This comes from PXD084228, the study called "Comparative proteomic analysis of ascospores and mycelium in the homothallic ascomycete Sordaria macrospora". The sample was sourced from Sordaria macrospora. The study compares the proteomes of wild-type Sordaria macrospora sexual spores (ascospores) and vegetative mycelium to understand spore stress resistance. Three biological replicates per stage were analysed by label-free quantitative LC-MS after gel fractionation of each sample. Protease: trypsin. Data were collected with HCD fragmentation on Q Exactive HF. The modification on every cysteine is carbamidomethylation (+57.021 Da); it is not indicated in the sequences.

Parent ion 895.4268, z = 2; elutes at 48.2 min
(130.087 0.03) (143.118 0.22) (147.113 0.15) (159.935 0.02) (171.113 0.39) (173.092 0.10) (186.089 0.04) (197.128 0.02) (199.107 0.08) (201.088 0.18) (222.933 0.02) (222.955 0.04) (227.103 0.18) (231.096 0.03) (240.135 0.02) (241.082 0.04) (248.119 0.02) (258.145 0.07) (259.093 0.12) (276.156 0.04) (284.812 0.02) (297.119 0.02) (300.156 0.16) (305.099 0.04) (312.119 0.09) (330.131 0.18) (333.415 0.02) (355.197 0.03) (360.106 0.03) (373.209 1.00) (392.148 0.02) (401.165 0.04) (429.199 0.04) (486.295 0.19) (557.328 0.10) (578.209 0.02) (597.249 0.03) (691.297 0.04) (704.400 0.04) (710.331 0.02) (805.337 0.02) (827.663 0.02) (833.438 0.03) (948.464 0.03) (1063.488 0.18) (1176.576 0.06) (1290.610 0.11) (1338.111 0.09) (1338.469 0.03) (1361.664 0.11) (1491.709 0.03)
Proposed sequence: VAEEANLDDEFALPEK, 0.99
Modified residues: none; Chemical formula: C78H120N18O30; Calculated mass: 1788.8418 Da; Error: -1.5 ppm; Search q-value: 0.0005; From protein: Eukaryotic translation initiation factor 5B (SMACR_01718, A0A8S9A5E6); Protein positions: 96-111; Species: Sordaria macrospora; Observed mass: 1788.839 Da
Fragment assignments:
(130.087 0.03) [y(1)-NH3] (143.118 0.22) [a(2)] (147.113 0.15) [y(1)] (159.935 0.02) [unknown] (171.113 0.39) [b(2)] (173.092 0.10) [internal-AE-CO] (186.089 0.04) [internal-AN] (197.128 0.02) [unknown] (199.107 0.08) [internal-PE-CO] (201.088 0.18) [internal-AE] (222.933 0.02) [unknown] (222.955 0.04) [unknown] (227.103 0.18) [internal-PE] (231.096 0.03) [internal-EE-CO] (240.135 0.02) [unknown] (241.082 0.04) [internal-EE-H2O] (248.119 0.02) [unknown] (258.145 0.07) [y(2)-H2O] (259.093 0.12) [internal-EE] (276.156 0.04) [y(2)] (284.812 0.02) [unknown] (297.119 0.02) [unknown] (300.156 0.16) [b(3)] (305.099 0.04) [unknown] (312.119 0.09) [internal-AEE-H2O] (330.131 0.18) [internal-AEE] (333.415 0.02) [unknown] (355.197 0.03) [y(3)-H2O] (360.106 0.03) [internal-DDE] (373.209 1.00) [y(3)] (392.148 0.02) [internal-DEF] (401.165 0.04) [internal-AEEA] (429.199 0.04) [b(4)] (486.295 0.19) [y(4)] (557.328 0.10) [y(5)] (578.209 0.02) [unknown] (597.249 0.03) [b(6)-NH3] (691.297 0.04) [unknown] (704.400 0.04) [y(6)] (710.331 0.02) [b(7)-NH3] (805.337 0.02) [unknown] (827.663 0.02) [unknown] (833.438 0.03) [y(7)] (948.464 0.03) [y(8)] (1063.488 0.18) [y(9)] (1176.576 0.06) [y(10)] (1290.610 0.11) [y(11)] (1338.111 0.09) [unknown] (1338.469 0.03) [unknown] (1361.664 0.11) [y(12)] (1491.709 0.03) [unknown]